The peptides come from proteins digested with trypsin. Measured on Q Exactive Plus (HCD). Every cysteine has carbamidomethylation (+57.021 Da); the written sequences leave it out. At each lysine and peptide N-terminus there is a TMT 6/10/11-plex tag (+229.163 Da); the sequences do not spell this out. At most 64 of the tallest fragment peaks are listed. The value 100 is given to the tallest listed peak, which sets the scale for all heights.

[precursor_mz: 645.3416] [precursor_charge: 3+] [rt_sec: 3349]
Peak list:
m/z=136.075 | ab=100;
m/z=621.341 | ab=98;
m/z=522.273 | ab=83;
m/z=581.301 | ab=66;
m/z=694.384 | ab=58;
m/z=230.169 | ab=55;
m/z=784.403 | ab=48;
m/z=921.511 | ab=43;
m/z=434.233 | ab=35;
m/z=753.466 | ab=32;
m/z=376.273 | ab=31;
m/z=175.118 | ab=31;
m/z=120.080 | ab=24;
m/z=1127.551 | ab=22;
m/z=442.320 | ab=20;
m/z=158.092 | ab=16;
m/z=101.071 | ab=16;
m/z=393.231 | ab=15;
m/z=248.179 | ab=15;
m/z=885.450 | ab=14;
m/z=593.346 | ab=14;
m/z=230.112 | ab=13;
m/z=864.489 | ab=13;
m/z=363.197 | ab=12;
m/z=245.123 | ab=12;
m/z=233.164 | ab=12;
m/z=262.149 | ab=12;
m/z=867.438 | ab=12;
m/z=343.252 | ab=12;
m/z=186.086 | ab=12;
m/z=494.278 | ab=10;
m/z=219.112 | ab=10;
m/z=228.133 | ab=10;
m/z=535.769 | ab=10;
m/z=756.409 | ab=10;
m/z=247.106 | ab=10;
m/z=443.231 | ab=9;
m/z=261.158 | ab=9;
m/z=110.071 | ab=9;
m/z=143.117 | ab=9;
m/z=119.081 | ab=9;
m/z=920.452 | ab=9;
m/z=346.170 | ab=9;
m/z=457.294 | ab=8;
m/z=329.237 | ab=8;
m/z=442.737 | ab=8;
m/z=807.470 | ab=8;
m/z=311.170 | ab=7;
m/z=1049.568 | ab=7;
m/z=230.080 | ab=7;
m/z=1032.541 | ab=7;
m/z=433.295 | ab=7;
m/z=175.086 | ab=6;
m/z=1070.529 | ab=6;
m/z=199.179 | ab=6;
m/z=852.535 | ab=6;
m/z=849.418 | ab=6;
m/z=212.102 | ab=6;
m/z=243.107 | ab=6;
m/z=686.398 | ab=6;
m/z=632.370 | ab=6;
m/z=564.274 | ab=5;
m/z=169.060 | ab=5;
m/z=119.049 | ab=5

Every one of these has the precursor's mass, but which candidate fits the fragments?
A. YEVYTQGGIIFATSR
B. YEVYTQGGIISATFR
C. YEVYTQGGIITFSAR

A
How many b and y ions match? 17 for A, 15 for B and 14 for C.

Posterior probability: 99%
Fragment assignments:
mz,ion
101.071,imm(Q)
120.080,imm(F)
136.075,imm(Y)
158.092,y(1)-NH3
175.118,y(1)
186.086,internal QG
212.102,internal TQ-H2O
219.112,internal FA
228.133,internal GGI
230.112,internal TQ
230.169,cleaved tag
233.164,internal IF-CO
243.107,internal QGG
245.123,y(2)-NH3
261.158,internal IF
262.149,y(2)
346.170,y(3)-NH3
363.197,y(3)
393.231,b(1)
434.233,y(4)
494.278,a(2)
522.273,b(2)
564.274,y(5)-NH3
581.301,y(5)
593.346,a(3)
621.341,b(3)
694.384,y(6)
756.409,a(4)
784.403,b(4)
807.470,y(7)
864.489,y(8)
867.438,b(5)-H2O
885.450,b(5)
921.511,y(9)
1032.541,y(10)-NH3
1049.568,y(10)
1070.529,b(7)
1127.551,b(8)